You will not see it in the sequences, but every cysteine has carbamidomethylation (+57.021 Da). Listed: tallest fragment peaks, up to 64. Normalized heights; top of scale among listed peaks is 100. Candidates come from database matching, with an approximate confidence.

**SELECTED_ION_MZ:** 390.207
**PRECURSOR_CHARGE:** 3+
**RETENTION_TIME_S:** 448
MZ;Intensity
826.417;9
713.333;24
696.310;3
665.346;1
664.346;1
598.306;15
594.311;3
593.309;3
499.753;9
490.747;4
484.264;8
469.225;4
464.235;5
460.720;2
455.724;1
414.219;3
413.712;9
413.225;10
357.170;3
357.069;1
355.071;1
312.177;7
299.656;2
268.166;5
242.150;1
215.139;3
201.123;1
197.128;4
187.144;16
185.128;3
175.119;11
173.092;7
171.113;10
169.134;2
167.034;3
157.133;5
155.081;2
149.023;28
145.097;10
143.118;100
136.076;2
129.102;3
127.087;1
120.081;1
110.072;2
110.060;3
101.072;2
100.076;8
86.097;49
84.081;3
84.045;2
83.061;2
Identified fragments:
ion	m/z
y1 +R	175.119
y2 +H	312.177
y3 +T	413.225
y4 +A	484.264
y5 +N	598.306
y5 2+	299.656
y6 +D	713.333
y6 2+	357.170
y7 +L	826.417
y7 2+	413.712
y8 2+ +T	464.235
y9 2+ +A	499.753
b2 +GI	171.113
b3 +A	242.150
y6-NH3	696.310
y8-NH3 2+	455.724
y9-H2O 2+	490.747
a2	143.118
AT-CO internal	145.097
AT-H2O internal	155.081
IA-CO internal	157.133
AT internal	173.092
IA internal	185.128
TL-CO internal	187.144
TL-H2O internal	197.128
TL internal	215.139
imm(L/I)	86.097
imm(H)	110.072
Best hit: GIATLDNATHR
Chance of being right: 0.99
Modified residues: none; Chemical formula: C48H81N17O17; Share of listed intensity explained: 79%; Cleavages seen: 9 of 10; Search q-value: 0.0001; Order not fixed by the main ion series: G1-I2

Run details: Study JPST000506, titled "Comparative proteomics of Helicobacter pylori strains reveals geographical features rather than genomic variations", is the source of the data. Sample details: organism: Helicobacter pylori. Protein digestion was performed with trypsin.